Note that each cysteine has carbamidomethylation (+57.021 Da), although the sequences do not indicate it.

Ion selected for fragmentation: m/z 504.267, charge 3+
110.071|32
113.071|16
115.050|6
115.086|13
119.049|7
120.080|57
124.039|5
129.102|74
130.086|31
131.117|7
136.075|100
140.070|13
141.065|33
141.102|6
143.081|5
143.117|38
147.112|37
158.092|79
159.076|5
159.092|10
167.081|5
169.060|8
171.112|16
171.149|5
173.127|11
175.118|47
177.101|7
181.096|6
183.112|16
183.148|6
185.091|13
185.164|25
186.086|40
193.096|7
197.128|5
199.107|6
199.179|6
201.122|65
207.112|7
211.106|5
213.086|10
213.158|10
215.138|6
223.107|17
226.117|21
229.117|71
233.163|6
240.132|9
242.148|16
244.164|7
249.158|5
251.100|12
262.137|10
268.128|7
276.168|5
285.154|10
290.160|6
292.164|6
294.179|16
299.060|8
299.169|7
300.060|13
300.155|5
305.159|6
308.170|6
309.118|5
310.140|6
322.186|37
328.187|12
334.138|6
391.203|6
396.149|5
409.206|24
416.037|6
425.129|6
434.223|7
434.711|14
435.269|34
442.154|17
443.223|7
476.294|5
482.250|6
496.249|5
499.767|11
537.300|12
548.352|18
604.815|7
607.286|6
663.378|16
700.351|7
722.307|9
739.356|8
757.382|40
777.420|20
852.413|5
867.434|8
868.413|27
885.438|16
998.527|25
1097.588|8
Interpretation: NAVEVLQGYKFDK (confidence 0.99)
Modified residues: none
Chemical formula: C69H107N17O21
Calculated mass: 1509.7827 Da
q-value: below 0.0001
Protein: RRM domain-containing protein (PTTT1_LOCUS53452, A0A8J9TZX2)
Position in protein: 112-124
Taxon: Phaeodactylum tricornutum
Neutral mass: 1509.779 Da
Residues whose order the peaks leave open: N1-A2, G8-Y9
What each peak is: 136.08: imm. Y; 158.09: a2; 129.10: y1-18; 120.08: imm. F; 757.38: y6; 186.09: b2; 147.11: y1; 130.09: y1-17; 868.41: y7-17; 998.53: y8; 409.21: y3; 885.44: y7; 434.71: y7-17(2+); 328.19: internal VEV; 537.30: y4; 499.77: y8(2+); 285.15: b3; 262.14: y2; 867.43: y7-18; 1097.59: y9; 169.06: b2-17; 604.82: y10-18(2+); 268.13: b3-17; 299.17: internal LQG; 443.22: y7(2+); 434.22: y7-18(2+); 496.25: internal GYKF; 300.16: internal AVE

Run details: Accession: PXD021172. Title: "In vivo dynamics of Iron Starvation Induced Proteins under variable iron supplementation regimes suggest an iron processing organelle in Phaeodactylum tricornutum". Sample from Phaeodactylum tricornutum. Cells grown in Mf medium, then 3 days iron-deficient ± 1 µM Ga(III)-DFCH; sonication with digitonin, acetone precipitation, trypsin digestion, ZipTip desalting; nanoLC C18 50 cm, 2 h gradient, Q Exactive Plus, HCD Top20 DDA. Conditions of this sample: material: cells. Digestion: trypsin. Instrument: Q Exactive Plus.